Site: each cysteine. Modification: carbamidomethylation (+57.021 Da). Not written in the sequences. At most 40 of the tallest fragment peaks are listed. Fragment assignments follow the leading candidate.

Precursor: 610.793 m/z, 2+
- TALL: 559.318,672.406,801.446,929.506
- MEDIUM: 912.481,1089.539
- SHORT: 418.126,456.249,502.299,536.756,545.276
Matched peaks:
502.30  y4
559.32  y5 +G
672.41  y6 +L
801.45  y7 +E
929.51  y8 +Q
1089.54  y9 +C
545.28  y9++
912.48  y8-NH3
456.25  y8-H2O++
536.76  y9-NH3++
ID: MCQELGLVDR
Estimated confidence: secure
Alternatives: none
Mods: only the fixed ones; Matched intensity: 97%; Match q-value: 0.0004; Residues whose order the peaks leave open: L7-R10

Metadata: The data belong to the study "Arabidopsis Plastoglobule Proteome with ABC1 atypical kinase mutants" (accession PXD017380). The sample comes from Arabidopsis thaliana. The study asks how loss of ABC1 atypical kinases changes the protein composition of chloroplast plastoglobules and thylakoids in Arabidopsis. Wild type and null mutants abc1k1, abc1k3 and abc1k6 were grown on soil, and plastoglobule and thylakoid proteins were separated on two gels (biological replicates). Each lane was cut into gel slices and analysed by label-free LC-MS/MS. The sample: strain: Col-0; time: 2.5 weeks growth; medium: soil, 16 hour photoperiod. The peptides come from proteins digested with trypsin. Spectra from Q Exactive.